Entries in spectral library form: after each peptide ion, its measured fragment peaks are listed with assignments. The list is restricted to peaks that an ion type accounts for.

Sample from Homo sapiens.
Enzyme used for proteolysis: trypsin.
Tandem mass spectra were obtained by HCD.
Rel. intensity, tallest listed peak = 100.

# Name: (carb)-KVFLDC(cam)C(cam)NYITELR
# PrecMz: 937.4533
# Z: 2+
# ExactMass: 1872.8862
133.042 (3) immonium C(cam)
136.075 (20) immonium Y
144.113 (37) a1+
175.119 (32) y1+
233.164 (34) internal FL-CO
243.181 (63) a2+
247.144 (5) internal VF
254.150 (44) b2-NH3+
261.158 (7) internal FL
271.176 (42) b2+
288.203 (55) y2+
321.068 (5) internal C(cam)C(cam)
376.187 (10) internal FLD
401.217 (37) b3-NH3+
417.248 (16) y3+
418.246 (23) b3+
518.295 (50) y4+
631.380 (24) y5+
794.443 (20) y6+
908.483 (20) y7+
1068.506 (35) y8+
1228.544 (73) y9+
1343.568 (100) y10+
1456.645 (43) y11+
1603.729 (60) y12+
$$$$
Confidence: 99%